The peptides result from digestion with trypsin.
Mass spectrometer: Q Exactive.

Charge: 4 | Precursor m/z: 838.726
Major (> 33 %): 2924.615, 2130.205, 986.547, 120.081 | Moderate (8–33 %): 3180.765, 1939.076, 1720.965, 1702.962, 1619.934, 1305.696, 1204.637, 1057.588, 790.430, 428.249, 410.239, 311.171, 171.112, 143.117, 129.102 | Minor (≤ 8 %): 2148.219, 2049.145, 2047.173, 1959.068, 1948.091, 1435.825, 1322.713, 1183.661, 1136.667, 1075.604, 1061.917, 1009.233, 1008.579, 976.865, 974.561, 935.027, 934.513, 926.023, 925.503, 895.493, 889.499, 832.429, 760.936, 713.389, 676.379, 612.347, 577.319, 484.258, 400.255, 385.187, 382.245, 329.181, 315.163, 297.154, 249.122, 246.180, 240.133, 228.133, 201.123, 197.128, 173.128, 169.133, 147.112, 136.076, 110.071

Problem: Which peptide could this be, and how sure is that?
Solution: GIGTVPVGRVETGVLKPGMVVTFAPVNVTTEVK, probability 0.99

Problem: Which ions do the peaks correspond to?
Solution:
- imm. F, 120.08
- y1-H2O+, 129.10
- a2+, 143.12
- y1+, 147.11
- internal VP-CO, 169.13
- b2+, 171.11
- internal TV-CO, 173.13
- internal VP, 197.13
- internal TV, 201.12
- b3+, 228.13
- y2+, 246.18
- internal TF, 249.12
- internal NVT-H2O, 297.15
- b4-H2O+, 311.17
- internal NVT, 315.16
- b4+, 329.18
- internal PGMV, 385.19
- a5+, 400.26
- b5-H2O+, 410.24
- b5+, 428.25
- internal PGMVV, 484.26
- y5+, 577.32
- b13++, 612.35
- y6+, 676.38
- y7+, 790.43
- y8+, 889.50
- b20++, 974.56
- y9+, 986.55
- y29+++, 1008.58
- y10+, 1057.59
- b24++, 1183.66
- y11+, 1204.64
- y12+, 1305.70
- b15+, 1435.83
- b20+, 1948.09
- b21+, 2047.17
- b22-H2O+, 2130.21
- b22+, 2148.22
- y28+, 2924.62

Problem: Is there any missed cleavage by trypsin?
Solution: 1 missed, following R9.